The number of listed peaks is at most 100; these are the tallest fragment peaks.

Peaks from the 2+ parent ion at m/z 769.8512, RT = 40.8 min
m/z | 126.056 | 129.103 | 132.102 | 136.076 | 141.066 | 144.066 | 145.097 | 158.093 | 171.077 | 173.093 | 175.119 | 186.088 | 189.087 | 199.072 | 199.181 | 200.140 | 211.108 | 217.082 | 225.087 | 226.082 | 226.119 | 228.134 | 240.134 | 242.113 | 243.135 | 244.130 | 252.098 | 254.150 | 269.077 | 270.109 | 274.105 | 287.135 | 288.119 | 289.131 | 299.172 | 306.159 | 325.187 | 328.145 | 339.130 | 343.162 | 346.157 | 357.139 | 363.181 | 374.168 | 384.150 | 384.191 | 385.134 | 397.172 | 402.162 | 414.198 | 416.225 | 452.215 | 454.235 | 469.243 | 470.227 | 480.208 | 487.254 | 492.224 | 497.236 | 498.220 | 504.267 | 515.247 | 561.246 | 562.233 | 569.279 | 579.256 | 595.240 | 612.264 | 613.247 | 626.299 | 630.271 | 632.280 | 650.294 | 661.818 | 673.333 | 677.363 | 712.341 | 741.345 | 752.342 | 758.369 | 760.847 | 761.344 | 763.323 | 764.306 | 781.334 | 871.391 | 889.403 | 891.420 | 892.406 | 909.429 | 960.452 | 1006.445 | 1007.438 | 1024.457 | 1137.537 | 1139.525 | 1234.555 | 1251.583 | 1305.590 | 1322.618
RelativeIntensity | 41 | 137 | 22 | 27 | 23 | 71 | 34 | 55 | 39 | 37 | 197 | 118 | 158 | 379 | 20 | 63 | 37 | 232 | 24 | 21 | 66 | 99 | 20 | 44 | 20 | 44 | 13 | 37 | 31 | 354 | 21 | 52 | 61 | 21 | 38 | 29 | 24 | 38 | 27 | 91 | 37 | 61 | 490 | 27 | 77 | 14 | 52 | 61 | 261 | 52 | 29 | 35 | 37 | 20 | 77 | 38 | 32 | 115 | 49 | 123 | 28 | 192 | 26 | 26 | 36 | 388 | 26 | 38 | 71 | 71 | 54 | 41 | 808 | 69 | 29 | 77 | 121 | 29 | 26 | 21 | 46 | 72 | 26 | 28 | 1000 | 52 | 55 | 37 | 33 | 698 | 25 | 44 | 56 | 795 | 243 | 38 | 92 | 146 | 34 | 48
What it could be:
- DTANLDKMASEGMR (prob. 0.99)
Molecular formula: C60H103N19O24S2 | Mass error: +0.9 ppm | Matched intensity: 87% | Bonds covered: 13 of 13 | Protein: Arylsulfatase G (ARSG, Q96EG1) | Position in protein: 60-73 | Taxon: Homo sapiens | Neutral mass: 1537.688 Da
Fragment annotation:
internal TA-28 145.097
y1-17 158.093
internal TA 173.093
y1 175.119
internal AN 186.088
a2 189.087
b2-18 199.072
internal NL-28 200.140
b2 217.082
internal NL 228.134
internal DK 244.130
b3-18 270.109
internal SEG 274.105
internal TAN 287.135
b3 288.119
y2-17 289.131
internal ANL 299.172
y2 306.159
internal NLD 343.162
y3-17 346.157
y3 363.181
a4 374.168
b4-18 384.150
b4-17 385.134
b4 402.162
internal ANLD 414.198
a5 487.254
y4 492.224
b5-18 497.236
b5-17 498.220
b5 515.247
y5-18 561.246
y5-17 562.233
y10^2 569.279
y5 579.256
b6-18 612.264
b6-17 613.247
y11^2 626.299
b6 630.271
y6-18 632.280
y6 650.294
y12^2 661.818
y13^2 712.341
b7-17 741.345
b7 758.369
precursor-18^2 760.847
precursor-17^2 761.344
y7-18 763.323
y7-17 764.306
y7 781.334
b8-18 871.391
b8 889.403
y8-18 891.420
y8-17 892.406
y8 909.429
b9 960.452
y9-18 1006.445
y9-17 1007.438
y9 1024.457
y10 1137.537
y11-17 1234.555
y11 1251.583
y12-17 1305.590
y12 1322.618

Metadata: organism=Homo sapiens. The digest was prepared with trypsin. How were the ions fragmented? By HCD.